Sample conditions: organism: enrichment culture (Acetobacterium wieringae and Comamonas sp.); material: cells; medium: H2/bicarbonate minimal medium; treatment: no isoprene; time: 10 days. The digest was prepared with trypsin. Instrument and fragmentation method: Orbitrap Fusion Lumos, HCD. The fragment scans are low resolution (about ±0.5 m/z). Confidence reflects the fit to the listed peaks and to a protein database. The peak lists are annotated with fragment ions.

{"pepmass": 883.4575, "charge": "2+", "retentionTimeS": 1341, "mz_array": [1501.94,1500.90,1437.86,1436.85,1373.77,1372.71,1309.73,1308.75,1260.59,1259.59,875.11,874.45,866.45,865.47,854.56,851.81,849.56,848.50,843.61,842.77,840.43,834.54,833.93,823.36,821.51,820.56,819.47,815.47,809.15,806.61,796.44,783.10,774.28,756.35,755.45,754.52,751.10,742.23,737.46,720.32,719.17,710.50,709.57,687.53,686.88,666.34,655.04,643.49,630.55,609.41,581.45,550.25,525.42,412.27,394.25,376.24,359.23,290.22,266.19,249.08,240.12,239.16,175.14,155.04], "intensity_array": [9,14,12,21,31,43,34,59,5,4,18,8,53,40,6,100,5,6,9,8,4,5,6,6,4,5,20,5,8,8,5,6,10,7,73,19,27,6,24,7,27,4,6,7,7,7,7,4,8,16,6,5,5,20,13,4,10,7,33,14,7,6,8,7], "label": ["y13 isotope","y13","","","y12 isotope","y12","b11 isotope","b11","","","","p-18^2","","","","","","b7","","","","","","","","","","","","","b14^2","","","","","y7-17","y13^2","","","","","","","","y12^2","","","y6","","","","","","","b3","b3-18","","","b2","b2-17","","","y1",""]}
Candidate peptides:
#1 HQKPTQQM(+15.99)QQGGIIR, probability 99%
Chemical formula: C73H124N26O23S
Share of listed intensity explained: 35%
Bonds covered: 6 of 14
Precursor neutral mass: 1764.900 Da
Residues the ladder does not order: H1-Q2, P4-Q7, M8-Q9, Q10-G11, G12-I14